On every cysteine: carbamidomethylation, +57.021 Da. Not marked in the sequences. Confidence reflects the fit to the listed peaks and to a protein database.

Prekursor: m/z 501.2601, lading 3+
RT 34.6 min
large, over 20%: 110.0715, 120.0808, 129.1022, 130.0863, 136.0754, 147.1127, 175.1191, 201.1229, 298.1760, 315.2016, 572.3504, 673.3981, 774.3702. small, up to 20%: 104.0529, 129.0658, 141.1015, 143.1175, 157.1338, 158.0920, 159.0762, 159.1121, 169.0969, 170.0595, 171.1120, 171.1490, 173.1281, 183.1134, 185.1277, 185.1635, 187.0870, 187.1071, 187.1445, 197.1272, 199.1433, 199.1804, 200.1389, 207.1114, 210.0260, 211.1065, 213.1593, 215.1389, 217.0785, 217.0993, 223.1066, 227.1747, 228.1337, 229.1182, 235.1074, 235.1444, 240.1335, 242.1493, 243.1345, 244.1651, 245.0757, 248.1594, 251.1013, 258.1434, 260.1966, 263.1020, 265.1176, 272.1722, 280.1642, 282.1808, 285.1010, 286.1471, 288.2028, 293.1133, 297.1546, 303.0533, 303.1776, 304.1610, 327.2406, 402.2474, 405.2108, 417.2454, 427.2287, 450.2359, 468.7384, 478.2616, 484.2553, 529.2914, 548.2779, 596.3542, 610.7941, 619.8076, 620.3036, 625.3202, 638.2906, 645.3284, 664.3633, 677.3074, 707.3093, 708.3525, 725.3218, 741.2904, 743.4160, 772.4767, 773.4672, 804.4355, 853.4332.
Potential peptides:
1) AGIHSGDSISVYPAK (prob. 99%)
Modified residues: none; Molecular formula: C66H104N18O22; Mass error: +0.8 ppm; Bond coverage: 8 of 14; Neutral mass: 1500.758 Da; Order taken from the database: A1-G2, H4-D7, S10-V11, P13-A14
Fragment annotation: 147.1127: y1, 315.2016: y3, 478.2616: y4, 664.3633: y6, 129.0658: b2, 242.1493: b3, 638.2906: b7, 725.3218: b8, 129.1022: y1-H2O, 130.0863: y1-NH3, 200.1389: y2-H2O, 201.1229: y2-NH3, 298.1760: y3-NH3, 707.3093: b8-H2O, 110.0715: imm. H, 136.0754: imm. Y

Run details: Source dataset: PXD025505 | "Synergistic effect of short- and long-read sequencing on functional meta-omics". Conditions of this sample: organism: human gut metagenome; material: feces; clinical group: healthy; extract: protein fraction from sequential DNA/RNA/protein extraction, in-gel tryptic digest. Proteolytic enzyme: trypsin. Spectra from Q Exactive HF.